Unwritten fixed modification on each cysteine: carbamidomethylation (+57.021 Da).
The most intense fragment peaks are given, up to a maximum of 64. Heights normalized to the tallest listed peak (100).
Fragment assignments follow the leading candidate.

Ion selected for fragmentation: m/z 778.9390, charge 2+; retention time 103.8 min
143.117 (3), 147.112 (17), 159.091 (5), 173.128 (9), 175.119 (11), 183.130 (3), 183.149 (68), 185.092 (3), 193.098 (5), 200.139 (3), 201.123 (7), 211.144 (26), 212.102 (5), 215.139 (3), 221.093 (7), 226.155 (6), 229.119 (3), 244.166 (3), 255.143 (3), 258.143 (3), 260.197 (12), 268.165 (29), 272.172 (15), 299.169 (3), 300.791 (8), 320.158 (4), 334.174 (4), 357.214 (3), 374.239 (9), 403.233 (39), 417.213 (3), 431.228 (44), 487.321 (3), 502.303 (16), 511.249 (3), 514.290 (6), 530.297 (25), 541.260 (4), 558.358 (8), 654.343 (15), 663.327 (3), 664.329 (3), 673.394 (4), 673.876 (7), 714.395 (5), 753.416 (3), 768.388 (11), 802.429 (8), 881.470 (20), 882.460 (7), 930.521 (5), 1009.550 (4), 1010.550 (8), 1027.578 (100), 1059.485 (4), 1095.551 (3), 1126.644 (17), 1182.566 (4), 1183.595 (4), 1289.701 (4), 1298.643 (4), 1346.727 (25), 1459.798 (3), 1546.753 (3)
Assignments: 147.112 (y1) | 183.149 (a2) | 193.098 (int GY-CO) | 211.144 (b2) | 221.093 (int GY) | 226.155 (int PK) | 258.143 (int KE) | 260.197 (y2) | 268.165 (b3) | 299.169 (int ALN) | 320.158 (int GYV) | 334.174 (int IGY) | 357.214 (y3-NH3) | 374.239 (y3) | 403.233 (a4) | 417.213 (int GYVP) | 431.228 (b4) | 487.321 (y4) | 502.303 (a5) | 514.290 (y9++) | 530.297 (b5) | 541.260 (int PKEDA) | 558.358 (y5) | 654.343 (int PKEDAL) | 673.394 (y6) | 673.876 (y12++) | 802.429 (y7) | 930.521 (y8) | 1010.550 (y9-NH3) | 1027.578 (y9) | 1126.644 (y10) | 1289.701 (y11) | 1346.727 (y12) | 1459.798 (y13)
Shortlist:
1) PIGYVPKEDALNLK: 0.99
PTMs: none
Calculated monoisotopic mass: 1555.8610 Da
Mass error: +1.6 ppm
Explained intensity: 76%
Cleavages seen: 13 of 13
Source protein: Phosphoenolpyruvate carboxykinase, cytosolic [GTP] (Pck1, P07379)

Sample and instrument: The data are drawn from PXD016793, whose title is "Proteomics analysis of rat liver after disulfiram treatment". Biological source: Rattus norvegicus. Sample details: strain: Sprague-Dawley; material: liver; treatment: disulfiram; dose: 100 mg/kg body weight; medium: standard diet; time: 12 weeks. Enzyme used for proteolysis: trypsin. These are HCD spectra acquired on Q Exactive.